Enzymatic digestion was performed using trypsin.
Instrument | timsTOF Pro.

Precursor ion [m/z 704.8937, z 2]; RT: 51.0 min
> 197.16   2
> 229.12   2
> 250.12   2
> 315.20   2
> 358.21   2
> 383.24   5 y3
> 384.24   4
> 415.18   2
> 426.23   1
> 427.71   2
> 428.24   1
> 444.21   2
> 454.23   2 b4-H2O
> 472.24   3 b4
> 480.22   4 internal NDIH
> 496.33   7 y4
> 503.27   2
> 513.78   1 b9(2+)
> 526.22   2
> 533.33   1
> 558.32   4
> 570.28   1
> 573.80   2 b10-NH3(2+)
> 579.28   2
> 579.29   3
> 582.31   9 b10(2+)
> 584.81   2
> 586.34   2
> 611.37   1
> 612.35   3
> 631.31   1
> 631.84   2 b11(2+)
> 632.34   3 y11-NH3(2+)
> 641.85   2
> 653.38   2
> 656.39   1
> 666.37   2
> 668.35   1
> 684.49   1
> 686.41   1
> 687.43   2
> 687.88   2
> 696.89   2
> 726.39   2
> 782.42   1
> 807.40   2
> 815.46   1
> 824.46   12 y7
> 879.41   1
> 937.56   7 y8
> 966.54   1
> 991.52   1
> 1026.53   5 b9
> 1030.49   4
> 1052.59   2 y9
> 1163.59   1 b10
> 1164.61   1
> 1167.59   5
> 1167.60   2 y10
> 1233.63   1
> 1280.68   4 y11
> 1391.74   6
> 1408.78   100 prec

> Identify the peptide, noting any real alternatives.
KIDDLVNDIHVK
ID confidence: secure

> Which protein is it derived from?
Methyl-accepting chemotaxis protein (BKM63_17655, A0A1J7BPP7), residues 267 to 278; it is shared, with other genes numbering 1.

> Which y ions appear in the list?
y3, y4, y7, y8, y9, y10 and y11.

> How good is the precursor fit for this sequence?
Referenced to the computed m/z of 704.8934, the error is +0.5 ppm.